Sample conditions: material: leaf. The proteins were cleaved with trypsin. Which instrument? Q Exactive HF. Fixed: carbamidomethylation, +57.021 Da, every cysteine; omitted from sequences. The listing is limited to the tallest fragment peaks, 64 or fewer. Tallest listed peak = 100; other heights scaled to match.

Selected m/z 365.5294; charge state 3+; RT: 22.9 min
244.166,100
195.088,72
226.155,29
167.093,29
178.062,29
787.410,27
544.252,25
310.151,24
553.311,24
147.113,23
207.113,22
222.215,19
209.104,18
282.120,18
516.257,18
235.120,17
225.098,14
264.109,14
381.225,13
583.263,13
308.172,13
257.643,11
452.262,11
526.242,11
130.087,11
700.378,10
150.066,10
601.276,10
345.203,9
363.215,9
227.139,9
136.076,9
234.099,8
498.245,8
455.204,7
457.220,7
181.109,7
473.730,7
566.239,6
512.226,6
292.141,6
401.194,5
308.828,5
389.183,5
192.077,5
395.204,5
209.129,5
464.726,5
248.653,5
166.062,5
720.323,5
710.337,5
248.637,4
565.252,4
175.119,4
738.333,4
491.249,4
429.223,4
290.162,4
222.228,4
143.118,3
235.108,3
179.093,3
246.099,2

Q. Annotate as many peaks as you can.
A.
y1+	147.113
y2+	244.166
y3+	381.225
y4+	452.262
y5+	553.311
y6+	700.378
y7+	787.410
y8+++	308.828
y9++	491.249
b3+	308.172
b4+	395.204
y1-NH3+	130.087
y2-H2O+	226.155
y2-NH3+	227.139
y3-H2O+	363.215
b3-H2O+	290.162
a2+	143.118
int. GHS-H2O	264.109
int. GHS	282.120
int. TAH-H2O	292.141
int. TAH	310.151
int. FTAH	457.220

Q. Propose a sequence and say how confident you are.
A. LGHSFTAHPK (0.99)